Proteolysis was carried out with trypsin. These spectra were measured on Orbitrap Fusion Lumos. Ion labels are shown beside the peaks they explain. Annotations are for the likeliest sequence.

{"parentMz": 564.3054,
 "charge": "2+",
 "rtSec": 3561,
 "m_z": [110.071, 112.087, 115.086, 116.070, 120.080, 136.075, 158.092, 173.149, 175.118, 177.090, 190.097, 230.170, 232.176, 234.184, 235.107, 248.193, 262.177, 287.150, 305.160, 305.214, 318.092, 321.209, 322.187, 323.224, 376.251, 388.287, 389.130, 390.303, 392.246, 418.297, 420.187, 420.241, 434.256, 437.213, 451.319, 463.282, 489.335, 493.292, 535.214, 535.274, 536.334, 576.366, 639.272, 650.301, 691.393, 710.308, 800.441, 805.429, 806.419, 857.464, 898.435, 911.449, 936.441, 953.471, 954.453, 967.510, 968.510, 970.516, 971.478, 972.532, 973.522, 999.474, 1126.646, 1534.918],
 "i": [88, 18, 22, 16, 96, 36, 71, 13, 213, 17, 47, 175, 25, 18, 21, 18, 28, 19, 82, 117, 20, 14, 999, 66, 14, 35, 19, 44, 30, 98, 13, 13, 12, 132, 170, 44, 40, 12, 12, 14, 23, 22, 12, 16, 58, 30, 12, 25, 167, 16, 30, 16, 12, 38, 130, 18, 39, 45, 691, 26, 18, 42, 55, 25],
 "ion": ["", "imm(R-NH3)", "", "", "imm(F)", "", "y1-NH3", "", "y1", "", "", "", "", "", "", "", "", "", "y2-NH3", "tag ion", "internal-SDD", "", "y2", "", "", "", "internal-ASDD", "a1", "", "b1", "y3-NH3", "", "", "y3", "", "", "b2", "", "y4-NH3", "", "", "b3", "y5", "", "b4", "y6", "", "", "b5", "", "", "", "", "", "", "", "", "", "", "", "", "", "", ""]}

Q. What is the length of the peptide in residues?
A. Number of residues: 7.

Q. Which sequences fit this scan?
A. (tmtpro)-LASDDFR (99%)

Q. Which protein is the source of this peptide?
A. Keratin, type I cuticular Ha4 (Krt34, Q9D646), residues 136 to 142 (other genes whose proteins hold it: 1).